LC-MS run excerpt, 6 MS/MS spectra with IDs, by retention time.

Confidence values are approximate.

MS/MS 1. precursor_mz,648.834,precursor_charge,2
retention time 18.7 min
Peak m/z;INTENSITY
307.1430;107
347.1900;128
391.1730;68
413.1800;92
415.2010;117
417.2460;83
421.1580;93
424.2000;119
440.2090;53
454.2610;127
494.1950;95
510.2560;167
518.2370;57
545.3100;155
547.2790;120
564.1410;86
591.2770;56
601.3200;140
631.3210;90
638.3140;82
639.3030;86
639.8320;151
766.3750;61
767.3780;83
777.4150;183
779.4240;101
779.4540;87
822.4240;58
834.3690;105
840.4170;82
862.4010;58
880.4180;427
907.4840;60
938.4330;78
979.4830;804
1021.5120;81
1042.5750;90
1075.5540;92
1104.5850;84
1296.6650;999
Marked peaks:
| m/z | ion |
|---|---|
| 347.1900 | y3 +AEK |
| 510.2560 | y4 +Y |
| 638.3140 | y6 +AG |
| 766.3750 | y7 +Q |
| 880.4180 | y8 +N |
| 979.4830 | y9 +V |
| 417.2460 | b4 |
| 1021.5120 | b10 |
| 862.4010 | y8-H2O |
| 1075.5540 | y10-NH3 |
| 639.8320 | prec-H2O++ |
| 1296.6650 | prec |
Potential peptides:
#1 GFIVNQAGYAEK [0.99]
Cleavages seen: 7 of 11
Observed mass: 1295.653 Da
Order not shown by the fragments: G1-I3, A7-G8, E11-K12

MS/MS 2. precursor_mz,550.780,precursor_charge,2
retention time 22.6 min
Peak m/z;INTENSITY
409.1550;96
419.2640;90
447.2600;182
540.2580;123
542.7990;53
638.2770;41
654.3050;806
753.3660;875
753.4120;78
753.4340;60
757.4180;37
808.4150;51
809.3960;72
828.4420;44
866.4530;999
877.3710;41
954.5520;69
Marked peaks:
| m/z | ion |
|---|---|
| 540.2580 | y4 |
| 654.3050 | y5 +N |
| 753.3660 | y6 +V |
| 866.4530 | y7 +I |
| 447.2600 | b4 |
| 419.2640 | a4 |
| 409.1550 | int. NYM |
Potential peptides:
#1 AYIVNYMAR [0.99]
Cleavages seen: 4 of 8
Observed mass: 1099.545 Da
Order not shown by the fragments: A1-Y2, Y6-R9

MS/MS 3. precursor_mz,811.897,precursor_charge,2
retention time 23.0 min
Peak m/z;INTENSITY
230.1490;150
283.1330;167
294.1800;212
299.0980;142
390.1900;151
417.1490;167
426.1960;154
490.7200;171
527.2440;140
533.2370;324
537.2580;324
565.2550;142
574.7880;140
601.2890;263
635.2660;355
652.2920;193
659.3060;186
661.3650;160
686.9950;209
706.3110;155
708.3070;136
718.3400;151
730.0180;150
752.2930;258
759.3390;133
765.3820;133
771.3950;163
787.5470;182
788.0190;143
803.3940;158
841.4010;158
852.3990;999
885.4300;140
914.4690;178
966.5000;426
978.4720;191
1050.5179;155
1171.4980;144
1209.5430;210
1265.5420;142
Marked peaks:
| m/z | ion |
|---|---|
| 537.2580 | y5 |
| 652.2920 | y6 +D |
| 765.3820 | y7 +I |
| 852.3990 | y8 +S |
| 1209.5430 | y11 +DEI |
| 771.3950 | b8 |
| 635.2660 | y6-NH3 |
| 718.3400 | y14-NH3++ |
| 803.3940 | prec-NH3++ |
Potential peptides:
#1 GIGSVDEISIDSSTSR [0.90]
Cleavages seen: 5 of 15
Observed mass: 1621.779 Da
Order not shown by the fragments: G1-V5, D6-I8, S12-R16

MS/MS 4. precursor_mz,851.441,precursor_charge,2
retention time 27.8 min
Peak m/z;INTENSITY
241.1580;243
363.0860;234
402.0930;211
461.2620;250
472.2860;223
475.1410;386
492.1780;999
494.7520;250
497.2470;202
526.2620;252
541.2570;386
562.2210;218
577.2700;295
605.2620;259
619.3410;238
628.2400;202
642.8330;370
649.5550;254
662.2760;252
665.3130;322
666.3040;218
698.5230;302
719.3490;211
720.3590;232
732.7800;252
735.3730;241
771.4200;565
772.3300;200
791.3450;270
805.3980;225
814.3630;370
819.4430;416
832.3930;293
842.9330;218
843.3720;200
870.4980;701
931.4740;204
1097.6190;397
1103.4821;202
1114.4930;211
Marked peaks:
| m/z | ion |
|---|---|
| 771.4200 | y7 |
| 870.4980 | y8 +V |
| 1097.6190 | y10 +QV |
| 492.1780 | b4 |
| 605.2620 | b5 +I |
| 832.3930 | b7 +QV |
| 735.3730 | y13-NH3++ |
| 577.2700 | a5 |
| 819.4430 | prec-CH4SO++ |
| 842.9330 | prec-NH3++ |
Potential peptides:
#1 TNEM(ox)IQVVEAPDIVK [0.90]
Cleavages seen: 4 of 14
Protein match: Probable plastid-lipid-associated protein 8, chloroplastic (LOC104212358, A0A1U7VDI0)
Position in protein: 148-162
Observed mass: 1700.867 Da
Order not shown by the fragments: T1-M4, Q6-V7, E9-K15

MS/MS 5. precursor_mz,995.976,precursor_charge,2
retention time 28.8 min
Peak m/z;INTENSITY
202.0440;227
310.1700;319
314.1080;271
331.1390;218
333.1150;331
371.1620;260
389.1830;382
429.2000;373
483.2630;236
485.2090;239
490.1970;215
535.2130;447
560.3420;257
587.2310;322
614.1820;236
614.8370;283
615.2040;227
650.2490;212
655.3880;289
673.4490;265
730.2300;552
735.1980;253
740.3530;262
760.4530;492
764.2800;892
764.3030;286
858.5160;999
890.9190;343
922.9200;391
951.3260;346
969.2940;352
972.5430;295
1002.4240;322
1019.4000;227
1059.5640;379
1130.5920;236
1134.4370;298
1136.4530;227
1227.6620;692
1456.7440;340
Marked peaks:
| m/z | ion |
|---|---|
| 560.3420 | y5 |
| 760.4530 | y7 +SL |
| 972.5430 | y9 +DP |
| 1059.5640 | y10 +S |
| 1130.5920 | y11 +A |
| 1227.6620 | y12 +P |
| 1456.7440 | y14 +ND |
| 535.2130 | b5 |
| 764.2800 | b7 +ND |
| 1019.4000 | b10 +PAS |
| 1134.4370 | b11 +D |
Potential peptides:
#1 DSNFANDPASDPSLLNSVK [0.90]
Cleavages seen: 8 of 18
Observed mass: 1989.937 Da
Order not shown by the fragments: D1-A5, N6-D7, S13-L14, L15-K19

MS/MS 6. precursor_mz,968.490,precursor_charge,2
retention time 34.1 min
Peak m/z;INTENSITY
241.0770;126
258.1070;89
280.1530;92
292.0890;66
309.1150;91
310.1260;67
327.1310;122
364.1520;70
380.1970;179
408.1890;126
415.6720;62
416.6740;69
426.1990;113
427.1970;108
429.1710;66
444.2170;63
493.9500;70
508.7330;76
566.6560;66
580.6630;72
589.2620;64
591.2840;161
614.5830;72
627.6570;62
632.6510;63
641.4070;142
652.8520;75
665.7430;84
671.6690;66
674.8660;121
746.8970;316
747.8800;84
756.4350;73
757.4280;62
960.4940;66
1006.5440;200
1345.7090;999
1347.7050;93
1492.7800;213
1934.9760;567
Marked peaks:
| m/z | ion |
|---|---|
| 641.4070 | y6 |
| 756.4350 | y7 +D |
| 1006.5440 | y9 +SY |
| 1345.7090 | y12 +PEL |
| 1492.7800 | y13 +F |
| 746.8970 | y13++ |
| 258.1070 | b2 +EQ |
| 444.2170 | b4 +SV |
| 591.2840 | b5 +F |
| 327.1310 | b3-H2O |
| 426.1990 | b4-H2O |
Potential peptides:
#1 EQSVFPELSYDALGKPR [0.90]
Cleavages seen: 6 of 16
Observed mass: 1934.965 Da
Order not shown by the fragments: E1-Q2, S3-V4, P6-L8, S9-Y10, A12-R17

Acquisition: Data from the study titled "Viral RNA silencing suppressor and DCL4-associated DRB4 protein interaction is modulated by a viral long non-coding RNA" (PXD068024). Sampled organism(s): Nicotiana benthamiana. Sample details: material: leaf; treatment: TurboID-EYFP-p14 (bait); extract: streptavidin enrichment of biotinylated proteins; dose: 200 µM biotin; time: 40 h post-infiltration plus 6 h biotin; method: timsTOF Pro 2, DDA. The sample was digested using trypsin.